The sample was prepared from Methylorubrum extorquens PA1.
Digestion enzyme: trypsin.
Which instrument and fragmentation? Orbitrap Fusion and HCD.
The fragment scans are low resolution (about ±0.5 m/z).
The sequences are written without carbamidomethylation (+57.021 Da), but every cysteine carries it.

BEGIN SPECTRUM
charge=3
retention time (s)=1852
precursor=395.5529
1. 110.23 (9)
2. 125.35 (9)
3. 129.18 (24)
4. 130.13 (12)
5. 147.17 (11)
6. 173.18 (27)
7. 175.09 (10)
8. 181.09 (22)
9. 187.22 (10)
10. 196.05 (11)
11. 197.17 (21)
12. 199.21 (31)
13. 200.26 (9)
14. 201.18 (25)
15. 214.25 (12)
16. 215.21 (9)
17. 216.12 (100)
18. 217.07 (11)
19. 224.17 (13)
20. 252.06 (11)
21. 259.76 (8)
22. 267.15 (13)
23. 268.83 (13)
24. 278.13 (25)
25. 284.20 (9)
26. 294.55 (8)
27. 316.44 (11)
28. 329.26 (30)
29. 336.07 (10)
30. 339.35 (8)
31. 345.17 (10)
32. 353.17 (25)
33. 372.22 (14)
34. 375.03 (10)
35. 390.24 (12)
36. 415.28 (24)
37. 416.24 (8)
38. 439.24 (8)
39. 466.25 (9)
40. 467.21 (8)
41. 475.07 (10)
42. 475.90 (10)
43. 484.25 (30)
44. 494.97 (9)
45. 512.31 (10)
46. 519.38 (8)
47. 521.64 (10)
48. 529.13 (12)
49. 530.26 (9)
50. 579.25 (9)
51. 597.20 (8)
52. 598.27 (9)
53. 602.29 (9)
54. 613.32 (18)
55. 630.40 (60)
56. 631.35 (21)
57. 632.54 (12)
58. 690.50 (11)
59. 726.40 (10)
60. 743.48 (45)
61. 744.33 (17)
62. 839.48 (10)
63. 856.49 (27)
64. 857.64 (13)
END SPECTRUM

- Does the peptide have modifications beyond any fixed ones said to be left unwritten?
  Modifications to report: none.

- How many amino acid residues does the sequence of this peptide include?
  The peptide has 10 residues.

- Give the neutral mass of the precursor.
  From (m/z − 1.00728) × 3 we get 1183.637 Da.

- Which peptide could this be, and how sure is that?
  LSQLLTNHMK
Est. probability: 0.99

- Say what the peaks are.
  * 110.23 = imm(H)
* 129.18 = y1-H2O
* 147.17 = y1
* 173.18 = a2
* 201.18 = b2
* 278.13 = y2
* 329.26 = b3
* 372.22 = y6 2+
* 415.28 = y3
* 416.24 = y3 isotope
* 512.31 = y4-NH3
* 630.40 = y5
* 631.35 = y5 isotope
* 743.48 = y6
* 744.33 = y6 isotope
* 856.49 = y7
* 857.64 = y7 isotope

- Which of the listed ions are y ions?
  y1, y2, y3, y5, y6 and y7.

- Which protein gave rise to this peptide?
  Glutamate synthase [NADPH] large chain (gltB, A0AAX3WCW4), residues 1517 to 1526 (other genes whose proteins hold it: 1).

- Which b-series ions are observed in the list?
  b2 and b3.